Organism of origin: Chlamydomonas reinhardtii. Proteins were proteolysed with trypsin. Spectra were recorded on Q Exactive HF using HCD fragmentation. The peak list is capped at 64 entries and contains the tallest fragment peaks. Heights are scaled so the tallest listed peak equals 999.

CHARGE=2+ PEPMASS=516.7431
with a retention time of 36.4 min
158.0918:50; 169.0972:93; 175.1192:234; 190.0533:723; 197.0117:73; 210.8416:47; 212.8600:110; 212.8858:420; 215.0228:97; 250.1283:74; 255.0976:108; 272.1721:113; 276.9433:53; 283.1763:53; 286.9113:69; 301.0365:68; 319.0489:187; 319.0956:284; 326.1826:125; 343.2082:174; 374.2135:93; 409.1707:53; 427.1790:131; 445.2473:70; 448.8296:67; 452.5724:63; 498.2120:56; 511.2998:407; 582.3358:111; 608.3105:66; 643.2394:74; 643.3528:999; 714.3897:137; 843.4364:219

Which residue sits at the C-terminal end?
Arginine [R].

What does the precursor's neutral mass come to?
Multiplying (m/z − 1.00728) by 2 gives a neutral mass of 1031.472 Da.

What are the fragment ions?
- y(1)-NH3, 158.09
- AP internal, 169.10
- y(1), 175.12
- b(1), 190.05
- b(2)-CH4SO, 255.10
- b(2), 319.10
- y(4), 374.21
- y(5), 445.25
- y(7), 643.35
- y(8), 714.39
- y(9), 843.44

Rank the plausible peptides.
[Acetyl]-M[Oxidation]EAPTAAAGR - 0.99